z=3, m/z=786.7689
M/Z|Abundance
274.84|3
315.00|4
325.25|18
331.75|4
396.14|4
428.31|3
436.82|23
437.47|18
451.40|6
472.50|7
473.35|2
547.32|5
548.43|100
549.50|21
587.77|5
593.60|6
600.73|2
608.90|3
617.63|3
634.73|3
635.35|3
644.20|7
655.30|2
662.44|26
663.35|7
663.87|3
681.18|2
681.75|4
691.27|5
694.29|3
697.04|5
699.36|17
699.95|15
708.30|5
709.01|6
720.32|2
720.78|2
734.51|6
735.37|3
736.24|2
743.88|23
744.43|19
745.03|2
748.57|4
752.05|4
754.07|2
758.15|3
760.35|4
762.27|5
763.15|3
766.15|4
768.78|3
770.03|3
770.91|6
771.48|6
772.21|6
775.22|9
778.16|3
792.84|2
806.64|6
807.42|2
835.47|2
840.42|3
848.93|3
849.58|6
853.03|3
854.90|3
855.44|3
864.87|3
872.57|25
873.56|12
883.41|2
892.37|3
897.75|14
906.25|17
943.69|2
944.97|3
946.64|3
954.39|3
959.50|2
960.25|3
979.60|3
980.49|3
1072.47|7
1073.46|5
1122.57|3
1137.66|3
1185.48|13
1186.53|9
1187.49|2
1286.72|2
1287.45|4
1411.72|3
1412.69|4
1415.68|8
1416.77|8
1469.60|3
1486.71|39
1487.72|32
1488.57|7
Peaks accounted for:
451.40,y1 +K(tmtpro)
548.43,y2 +P
872.57,y6
436.82,y6++
943.69,y7 +A
608.90,y10++ +SGE
744.43,b5
1286.72,b11
1415.68,b12 +E
708.30,b12++
1486.71,b13 +A
743.88,b13++
906.25,b17++
699.36,b12-H2O++
549.50,y2 13C
873.56,y6 13C
1416.77,b12 13C
1487.72,b13 13C
Candidate sequences:
1) (tmtpro)-EGPVGIP(ox)GDSGEAGPIGPK(tmtpro) (less likely, 35%)
2) (tmtpro)-EGP(ox)VGIPGDSGEAGPIGPK(tmtpro) (less likely, 5%)
The fragments leave the site open.
Observed mass: 2357.285 Da

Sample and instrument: The sample was prepared from Mus musculus. Sample details: material: retina; mixed conditions: nine mouse strains at 4, 12 and 18 months, both sexes, plus pooled carrier channel. For digestion, trypsin was used. Instrument = Orbitrap Eclipse; fragmentation = CID. Expect fragment mass errors of up to 0.5 m/z.